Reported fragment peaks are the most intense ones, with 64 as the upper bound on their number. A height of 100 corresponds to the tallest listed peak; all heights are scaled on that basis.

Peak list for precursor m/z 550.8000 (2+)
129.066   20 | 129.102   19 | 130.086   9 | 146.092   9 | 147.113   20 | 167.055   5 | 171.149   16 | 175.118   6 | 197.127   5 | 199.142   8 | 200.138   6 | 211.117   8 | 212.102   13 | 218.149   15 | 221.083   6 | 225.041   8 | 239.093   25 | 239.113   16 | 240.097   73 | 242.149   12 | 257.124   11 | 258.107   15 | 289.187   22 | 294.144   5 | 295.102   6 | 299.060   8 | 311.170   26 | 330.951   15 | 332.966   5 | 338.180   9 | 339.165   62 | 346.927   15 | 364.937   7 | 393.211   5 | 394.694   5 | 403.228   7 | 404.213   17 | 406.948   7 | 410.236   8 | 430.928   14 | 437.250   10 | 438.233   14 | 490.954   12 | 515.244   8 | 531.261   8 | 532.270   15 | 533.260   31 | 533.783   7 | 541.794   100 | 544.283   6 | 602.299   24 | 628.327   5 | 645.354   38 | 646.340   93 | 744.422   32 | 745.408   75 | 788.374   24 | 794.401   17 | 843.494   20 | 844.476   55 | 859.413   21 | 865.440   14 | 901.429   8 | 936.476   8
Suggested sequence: QQVVLEN(deam)AAK 0.99
Elemental formula: C47H81N13O17
Precursor error: -1.7 ppm
Backbone bonds with an ion: 8 of 9
Source protein: Exosome complex component 10 (EXOSC10, Q01780)
Protein positions: 769-778
Organism: Homo sapiens
Peak identities: prec-H2O^2+ = 541.79, y6 = 646.34, y7 = 745.41, b2-NH3 = 240.10, b3-NH3 = 339.17, y8 = 844.48, y5 = 533.26, y3 = 289.19, y1 = 147.11, y1-H2O = 129.10, b7-H2O = 794.40, y4 = 404.21, b2-H2O = 239.11, int VV-CO = 171.15, y2 = 218.15, int N(deam)AA = 258.11, b8-H2O = 865.44, b4-NH3 = 438.23, b2 = 257.12, b4-H2O = 437.25, y1-NH3 = 130.09, b3-H2O = 338.18, y5-H2O = 515.24, int VV = 199.14, b9-H2O = 936.48, y2-H2O = 200.14, y6-H2O = 628.33

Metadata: Derived from Homo sapiens. The sample was digested using trypsin. Fragmentation type: HCD.